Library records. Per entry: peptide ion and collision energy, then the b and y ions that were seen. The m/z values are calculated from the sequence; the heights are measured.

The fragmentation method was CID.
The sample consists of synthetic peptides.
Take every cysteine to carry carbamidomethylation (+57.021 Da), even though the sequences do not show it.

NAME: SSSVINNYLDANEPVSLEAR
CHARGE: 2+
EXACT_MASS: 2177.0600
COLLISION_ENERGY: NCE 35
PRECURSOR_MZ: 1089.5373
375.199 ... 90 <y3> / 474.256 ... 20 <b5> / 488.283 ... 50 <y4> / 575.315 ... 240 <y5> / 588.299 ... 10 <b6>
657.338 ... 10 <y12++> / 674.383 ... 40 <y6> / 702.342 ... 20 <b7> / 771.436 ... 1000 <y7> / 865.405 ... 60 <b8>
900.479 ... 280 <y8> / 909.455 ... 60 <y16++> / 958.989 ... 10 <y17++> / 978.489 ... 50 <b9> / 1014.521 ... 310 <y9>
1046.021 ... 20 <y19++> / 1164.553 ... 50 <b11> / 1200.585 ... 490 <y11> / 1278.596 ... 60 <b12> / 1313.670 ... 350 <y12>
1407.639 ... 230 <b13> / 1476.733 ... 130 <y13> / 1590.776 ... 90 <y14> / 1603.760 ... 60 <b15> / 1690.792 ... 10 <b16>
1704.819 ... 140 <y15> / 1803.876 ... 30 <b17> / 1817.903 ... 30 <y16> / 1932.919 ... 20 <b18>

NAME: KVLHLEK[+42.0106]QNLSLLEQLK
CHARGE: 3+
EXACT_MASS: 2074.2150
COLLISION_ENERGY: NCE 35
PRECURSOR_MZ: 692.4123
260.197 ... 20 <y2> / 315.695 ... 20 <y5++> / 341.255 ... 40 <b3> / 372.237 ... 10 <y6++> / 388.255 ... 40 <y3>
415.753 ... 10 <y7++> / 445.777 ... 70 <b7++> / 472.295 ... 10 <y8++> / 478.314 ... 50 <b4> / 509.806 ... 130 <b8++>
517.298 ... 180 <y4> / 529.316 ... 10 <y9++> / 566.827 ... 360 <b9++> / 591.398 ... 100 <b5> / 593.346 ... 40 <y10++>
623.369 ... 1000 <b10++> / 630.382 ... 330 <y5> / 666.885 ... 320 <b11++> / 678.398 ... 240 <y11++> / 720.440 ... 110 <b6>
723.427 ... 190 <b12++> / 742.920 ... 40 <y12++> / 743.466 ... 300 <y6> / 779.969 ... 280 <b13++> / 799.462 ... 80 <y13++>
830.498 ... 960 <y7> / 844.491 ... 100 <b14++> / 867.991 ... 260 <y14++> / 890.546 ... 90 <b7> / 908.520 ... 90 <b15++>
924.533 ... 70 <y15++> / 943.582 ... 190 <y8> / 965.062 ... 170 <b16++> / 974.067 ... 70 <y16++> / 1018.604 ... 60 <b8>
1057.625 ... 120 <y9> / 1132.647 ... 10 <b9> / 1185.684 ... 30 <y10>

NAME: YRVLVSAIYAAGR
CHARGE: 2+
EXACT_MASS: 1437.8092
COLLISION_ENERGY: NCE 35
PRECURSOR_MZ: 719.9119
232.140 ... 20 <y2> / 303.178 ... 660 <y3> / 320.172 ... 350 <b2> / 359.716 ... 10 <b6++> / 374.215 ... 150 <y4>
395.235 ... 30 <b7++> / 419.240 ... 80 <b3> / 451.777 ... 60 <b8++> / 454.253 ... 10 <y9++> / 510.795 ... 20 <y10++>
532.324 ... 110 <b4> / 533.308 ... 80 <b9++> / 537.278 ... 200 <y5> / 560.330 ... 30 <y11++> / 568.827 ... 40 <b10++>
604.345 ... 50 <b11++> / 631.393 ... 200 <b5> / 632.856 ... 80 <b12++> / 638.380 ... 160 <y12++> / 650.362 ... 190 <y6>
789.462 ... 200 <b7> / 808.431 ... 1000 <y8> / 902.546 ... 460 <b8> / 907.500 ... 570 <y9> / 1020.584 ... 640 <y10>
1065.609 ... 230 <b9> / 1119.652 ... 990 <y11> / 1136.646 ... 220 <b10> / 1207.683 ... 160 <b11> / 1264.705 ... 250 <b12>

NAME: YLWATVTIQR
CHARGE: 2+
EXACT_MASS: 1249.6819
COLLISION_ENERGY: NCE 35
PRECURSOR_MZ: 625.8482
277.155 ... 110 <b2> / 303.178 ... 70 <y2> / 416.262 ... 110 <y3> / 463.234 ... 140 <b3> / 487.775 ... 320 <y8++>
517.309 ... 370 <y4> / 534.271 ... 180 <b4> / 544.317 ... 20 <y9++> / 616.378 ... 1000 <y5> / 635.319 ... 50 <b5>
717.425 ... 370 <y6> / 734.387 ... 110 <b6> / 788.462 ... 250 <y7> / 835.435 ... 50 <b7> / 948.519 ... 30 <b8>
974.542 ... 370 <y8> / 1076.578 ... 40 <b9> / 1087.626 ... 10 <y9>

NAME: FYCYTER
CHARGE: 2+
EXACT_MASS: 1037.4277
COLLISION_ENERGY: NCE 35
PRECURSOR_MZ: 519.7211
175.119 ... 10 <y1> / 304.162 ... 20 <y2> / 311.139 ... 190 <b2> / 364.655 ... 70 <y5++> / 405.209 ... 80 <y3>
446.187 ... 60 <y6++> / 471.170 ... 170 <b3> / 568.273 ... 280 <y4> / 634.233 ... 20 <b4> / 728.303 ... 1000 <y5>
891.367 ... 60 <y6>

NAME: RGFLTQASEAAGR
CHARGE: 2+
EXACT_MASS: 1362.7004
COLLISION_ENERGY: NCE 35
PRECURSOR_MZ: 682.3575
232.140 ... 40 <y2> / 303.178 ... 40 <y3> / 361.198 ... 40 <b3> / 374.215 ... 700 <y4> / 387.716 ... 60 <b7++>
431.233 ... 40 <b8++> / 445.720 ... 20 <y9++> / 474.282 ... 100 <b4> / 495.754 ... 40 <b9++> / 503.257 ... 60 <y5>
531.272 ... 100 <b10++> / 566.791 ... 20 <b11++> / 575.330 ... 120 <b5> / 590.289 ... 140 <y6> / 595.302 ... 20 <b12++>
661.326 ... 260 <y7> / 703.389 ... 180 <b6> / 774.426 ... 260 <b7> / 789.385 ... 140 <y8> / 861.458 ... 160 <b8>
890.433 ... 260 <y9> / 990.500 ... 1000 <b9> / 1003.517 ... 140 <y10> / 1061.537 ... 300 <b10> / 1132.575 ... 280 <b11>
1150.585 ... 180 <y11> / 1189.596 ... 480 <b12> / 1207.607 ... 600 <y12>

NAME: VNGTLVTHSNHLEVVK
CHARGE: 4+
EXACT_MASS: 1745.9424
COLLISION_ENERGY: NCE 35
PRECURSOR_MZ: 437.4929
214.119 ... 60 <b2> / 354.861 ... 20 <y9+++> / 388.544 ... 20 <y10+++> / 419.743 ... 20 <y7++> / 421.567 ... 60 <y11+++>
425.226 ... 10 <b12+++> / 459.261 ... 160 <y12+++> / 468.241 ... 10 <b13+++> / 474.292 ... 20 <y4> / 492.944 ... 40 <y13+++>
512.265 ... 1000 <b10++> / 531.788 ... 60 <y9++> / 549.965 ... 540 <y15+++> / 582.312 ... 80 <y10++> / 587.376 ... 10 <y5>
631.846 ... 80 <y11++> / 688.388 ... 70 <y12++> / 738.912 ... 10 <y13++> / 751.392 ... 10 <b14++>

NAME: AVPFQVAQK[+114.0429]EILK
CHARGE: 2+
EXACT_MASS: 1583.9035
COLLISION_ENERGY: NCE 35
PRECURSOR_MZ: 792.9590
373.281 ... 40 <y3> / 472.282 ... 20 <y7++> / 502.324 ... 20 <y4> / 521.816 ... 10 <y8++> / 543.293 ... 20 <b5>
585.846 ... 10 <y9++> / 606.822 ... 10 <b10++> / 642.361 ... 20 <b6> / 707.906 ... 1000 <y11++> / 744.461 ... 30 <y5>
872.520 ... 30 <y6> / 943.557 ... 80 <y7> / 1042.625 ... 50 <y8> / 1170.684 ... 20 <y9> / 1414.805 ... 10 <y11>
1438.805 ... 10 <b12>